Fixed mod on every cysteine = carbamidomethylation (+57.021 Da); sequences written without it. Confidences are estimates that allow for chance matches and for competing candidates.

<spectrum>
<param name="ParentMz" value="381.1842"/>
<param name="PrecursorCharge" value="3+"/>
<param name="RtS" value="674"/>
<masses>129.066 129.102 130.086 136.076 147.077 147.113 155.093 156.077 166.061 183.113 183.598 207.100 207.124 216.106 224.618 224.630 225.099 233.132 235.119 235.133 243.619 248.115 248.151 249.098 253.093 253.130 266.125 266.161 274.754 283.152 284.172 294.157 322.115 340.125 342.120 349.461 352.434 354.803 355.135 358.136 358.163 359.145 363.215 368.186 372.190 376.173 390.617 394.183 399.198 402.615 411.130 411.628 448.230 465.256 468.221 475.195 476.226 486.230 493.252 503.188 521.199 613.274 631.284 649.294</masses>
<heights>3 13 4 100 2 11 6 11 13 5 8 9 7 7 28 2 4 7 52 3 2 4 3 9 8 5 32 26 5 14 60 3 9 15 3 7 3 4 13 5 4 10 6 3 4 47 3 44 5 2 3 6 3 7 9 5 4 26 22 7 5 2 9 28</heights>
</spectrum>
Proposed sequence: HQQVYSDHK
Certainty: firm
Not ruled out: none in contention
Modified residues: none
Molecular formula: C49H72N16O16
Monoisotopic mass: 1140.5312 Da
Mass error: -0.4 ppm
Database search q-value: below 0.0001
Protein: Mediator of RNA polymerase II transcription subunit 15 isoform X1 (LOC113502404, A0A7E5WGE0)
Residues: 207-215
Species: Trichoplusia ni
Residues the ladder does not order: H1-Q2
Ions assigned: 136.076 imm. Y, 284.172 y2, 376.173 b3-18, 394.183 b3, 266.125 b2, 649.294 y5, 266.161 y2-18, 486.230 y4, 493.252 b4, 340.125 int(SDH), 129.102 y1-18, 147.113 y1, 468.221 y4-18, 249.098 b2-17, 322.115 int(SDH-18), 631.284 y5-18, 253.093 int(DH), 503.188 int(YSDH), 465.256 a4, 399.198 y3, 248.115 b2-18, 130.086 y1-17, 476.226 b4-17, 225.099 int(DH-28), 243.619 y4(2+)

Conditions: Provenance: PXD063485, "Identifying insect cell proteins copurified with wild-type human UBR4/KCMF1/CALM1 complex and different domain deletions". The origin of the sample is Trichoplusia ni. Experimental condition: strain: High Five cells; material: purified recombinant human UBR4/KCMF1/CALM1 complex with copurified insect proteins; extract: HisTrap affinity and size-exclusion purification. The sample was digested using trypsin. The fragmentation method was HCD, and the measurements were made on Orbitrap Exploris 480.